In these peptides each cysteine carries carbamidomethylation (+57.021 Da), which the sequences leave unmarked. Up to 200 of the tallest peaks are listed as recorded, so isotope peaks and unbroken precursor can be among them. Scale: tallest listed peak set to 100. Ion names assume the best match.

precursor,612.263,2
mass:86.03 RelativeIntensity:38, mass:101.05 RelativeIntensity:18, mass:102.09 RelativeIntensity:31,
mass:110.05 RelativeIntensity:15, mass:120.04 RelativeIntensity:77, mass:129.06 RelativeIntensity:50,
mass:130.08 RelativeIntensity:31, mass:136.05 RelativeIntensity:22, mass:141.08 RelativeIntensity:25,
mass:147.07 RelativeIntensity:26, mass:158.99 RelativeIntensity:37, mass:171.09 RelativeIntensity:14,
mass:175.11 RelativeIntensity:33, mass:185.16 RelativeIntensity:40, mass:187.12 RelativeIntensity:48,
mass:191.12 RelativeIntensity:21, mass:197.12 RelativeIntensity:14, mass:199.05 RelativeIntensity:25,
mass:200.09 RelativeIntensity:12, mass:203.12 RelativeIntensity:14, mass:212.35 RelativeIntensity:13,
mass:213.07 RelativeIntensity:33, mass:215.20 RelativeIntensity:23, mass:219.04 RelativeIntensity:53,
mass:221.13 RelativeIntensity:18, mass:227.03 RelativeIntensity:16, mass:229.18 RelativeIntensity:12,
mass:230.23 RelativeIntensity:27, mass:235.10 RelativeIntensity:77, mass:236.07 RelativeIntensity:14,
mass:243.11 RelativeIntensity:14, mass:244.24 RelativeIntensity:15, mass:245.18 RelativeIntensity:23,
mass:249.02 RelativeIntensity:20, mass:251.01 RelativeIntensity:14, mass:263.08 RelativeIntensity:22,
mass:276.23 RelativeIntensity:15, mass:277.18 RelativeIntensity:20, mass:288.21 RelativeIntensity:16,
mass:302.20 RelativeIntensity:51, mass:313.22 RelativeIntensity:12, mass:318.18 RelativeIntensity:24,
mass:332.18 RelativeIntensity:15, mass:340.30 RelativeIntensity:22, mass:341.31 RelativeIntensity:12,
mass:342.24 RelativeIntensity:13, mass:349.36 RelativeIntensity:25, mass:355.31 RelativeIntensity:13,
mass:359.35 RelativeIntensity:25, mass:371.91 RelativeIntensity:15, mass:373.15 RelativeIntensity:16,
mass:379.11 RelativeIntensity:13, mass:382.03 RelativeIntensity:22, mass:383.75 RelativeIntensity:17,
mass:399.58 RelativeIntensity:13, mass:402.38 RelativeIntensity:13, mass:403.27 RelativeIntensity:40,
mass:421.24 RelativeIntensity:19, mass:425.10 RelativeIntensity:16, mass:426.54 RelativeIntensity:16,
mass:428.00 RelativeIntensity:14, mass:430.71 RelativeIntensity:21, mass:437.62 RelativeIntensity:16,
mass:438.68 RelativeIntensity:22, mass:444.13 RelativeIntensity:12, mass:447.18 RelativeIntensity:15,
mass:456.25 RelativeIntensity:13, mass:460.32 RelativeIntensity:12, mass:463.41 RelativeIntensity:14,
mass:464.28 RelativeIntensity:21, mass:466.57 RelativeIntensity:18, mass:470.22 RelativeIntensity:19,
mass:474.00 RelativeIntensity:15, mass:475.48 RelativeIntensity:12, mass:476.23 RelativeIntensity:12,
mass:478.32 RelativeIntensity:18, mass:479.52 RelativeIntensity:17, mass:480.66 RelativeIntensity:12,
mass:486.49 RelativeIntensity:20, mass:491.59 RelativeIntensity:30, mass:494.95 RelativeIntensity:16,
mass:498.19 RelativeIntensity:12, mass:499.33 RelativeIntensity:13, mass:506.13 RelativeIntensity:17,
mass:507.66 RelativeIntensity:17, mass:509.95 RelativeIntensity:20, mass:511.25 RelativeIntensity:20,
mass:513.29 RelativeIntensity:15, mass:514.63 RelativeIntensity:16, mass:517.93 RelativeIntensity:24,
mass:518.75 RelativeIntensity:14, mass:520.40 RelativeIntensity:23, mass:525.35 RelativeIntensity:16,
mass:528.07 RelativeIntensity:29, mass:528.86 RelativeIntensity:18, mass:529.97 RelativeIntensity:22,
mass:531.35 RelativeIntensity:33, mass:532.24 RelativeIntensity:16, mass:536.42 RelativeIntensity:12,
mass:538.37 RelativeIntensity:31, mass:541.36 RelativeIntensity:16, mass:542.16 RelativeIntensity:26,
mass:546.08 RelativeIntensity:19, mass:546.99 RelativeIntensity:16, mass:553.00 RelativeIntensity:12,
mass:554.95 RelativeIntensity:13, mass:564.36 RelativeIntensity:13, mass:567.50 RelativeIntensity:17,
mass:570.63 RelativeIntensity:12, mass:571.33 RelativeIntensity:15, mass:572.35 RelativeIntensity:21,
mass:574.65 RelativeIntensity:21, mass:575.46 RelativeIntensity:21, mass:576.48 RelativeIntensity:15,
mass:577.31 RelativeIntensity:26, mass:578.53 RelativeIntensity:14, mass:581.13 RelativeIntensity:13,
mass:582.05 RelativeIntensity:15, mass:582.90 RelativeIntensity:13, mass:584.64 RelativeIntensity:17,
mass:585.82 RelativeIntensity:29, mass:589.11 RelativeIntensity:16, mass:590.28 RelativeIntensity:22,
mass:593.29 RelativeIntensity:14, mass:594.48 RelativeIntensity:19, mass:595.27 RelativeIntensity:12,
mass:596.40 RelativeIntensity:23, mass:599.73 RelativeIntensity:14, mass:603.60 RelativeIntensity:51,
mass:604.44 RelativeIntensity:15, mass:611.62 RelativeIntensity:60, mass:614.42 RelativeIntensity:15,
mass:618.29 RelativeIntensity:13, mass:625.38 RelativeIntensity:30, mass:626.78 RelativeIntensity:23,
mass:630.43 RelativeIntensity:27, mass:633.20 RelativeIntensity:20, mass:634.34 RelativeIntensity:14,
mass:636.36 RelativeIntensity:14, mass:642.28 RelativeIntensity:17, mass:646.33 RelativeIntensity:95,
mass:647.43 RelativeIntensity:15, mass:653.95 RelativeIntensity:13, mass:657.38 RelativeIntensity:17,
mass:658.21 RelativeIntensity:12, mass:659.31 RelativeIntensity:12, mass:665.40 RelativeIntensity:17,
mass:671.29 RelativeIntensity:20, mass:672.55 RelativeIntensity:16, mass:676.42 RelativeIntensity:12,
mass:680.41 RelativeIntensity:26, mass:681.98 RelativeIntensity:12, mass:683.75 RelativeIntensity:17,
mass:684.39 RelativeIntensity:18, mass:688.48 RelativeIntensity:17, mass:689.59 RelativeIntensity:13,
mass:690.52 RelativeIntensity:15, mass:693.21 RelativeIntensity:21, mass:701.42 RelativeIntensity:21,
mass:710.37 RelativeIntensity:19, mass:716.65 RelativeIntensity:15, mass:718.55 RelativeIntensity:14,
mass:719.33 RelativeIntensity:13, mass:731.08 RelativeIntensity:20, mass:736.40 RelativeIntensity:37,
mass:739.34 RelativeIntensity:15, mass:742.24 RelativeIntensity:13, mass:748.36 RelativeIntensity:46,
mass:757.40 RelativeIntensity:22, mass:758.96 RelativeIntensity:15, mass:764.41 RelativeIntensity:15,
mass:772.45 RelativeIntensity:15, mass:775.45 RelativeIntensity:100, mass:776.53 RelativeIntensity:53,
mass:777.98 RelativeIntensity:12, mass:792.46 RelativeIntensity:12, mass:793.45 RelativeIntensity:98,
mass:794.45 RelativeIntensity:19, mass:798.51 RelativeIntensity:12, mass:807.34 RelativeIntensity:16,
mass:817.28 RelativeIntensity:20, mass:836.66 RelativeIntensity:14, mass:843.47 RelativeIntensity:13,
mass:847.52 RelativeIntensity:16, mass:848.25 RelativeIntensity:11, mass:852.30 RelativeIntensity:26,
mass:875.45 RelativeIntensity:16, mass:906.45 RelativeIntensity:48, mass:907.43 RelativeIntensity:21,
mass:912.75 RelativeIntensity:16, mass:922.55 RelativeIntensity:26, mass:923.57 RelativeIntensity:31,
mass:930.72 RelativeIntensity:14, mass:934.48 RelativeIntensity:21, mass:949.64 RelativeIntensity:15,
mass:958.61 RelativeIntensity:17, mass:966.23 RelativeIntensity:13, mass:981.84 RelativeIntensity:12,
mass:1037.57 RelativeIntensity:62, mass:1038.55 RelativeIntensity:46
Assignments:
* 175.11 = y1 +R
* 288.21 = y2 +I
* 402.38 = y3 +N
* 531.35 = y4 +E
* 646.33 = y5 +D
* 775.45 = y6 +E
* 922.55 = y7 +F
* 1037.57 = y8 +D
* 187.12 = b2 +GE
* 302.20 = b3 +D
* 693.21 = b6 +FED
* 158.99 = a2
* 421.24 = a4
* 603.60 = parent-H2O(2+)
* 86.03 = imm. L/I
* 120.04 = imm. F
* 647.43 = y5 M+1
* 776.53 = y6 M+1
* 1038.55 = y8 M+1
Rank 1: GEDFEDENIR
Confidence: very strong
Share of listed intensity explained: 19%
Bonds covered: 8 of 9
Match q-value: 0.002
From protein: Bifunctional protein FolC subfamily protein (TGME49_271350, S8F4S9)
Organism: Toxoplasma gondii
Precursor neutral mass: 1222.511 Da

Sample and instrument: The sample was prepared from Toxoplasma gondii. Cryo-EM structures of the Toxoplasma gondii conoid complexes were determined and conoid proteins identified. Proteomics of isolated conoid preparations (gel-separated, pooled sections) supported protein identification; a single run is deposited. Protease: trypsin. Instrument used: Orbitrap Eclipse. Fragments were measured at unit resolution, so match them within 0.5 m/z.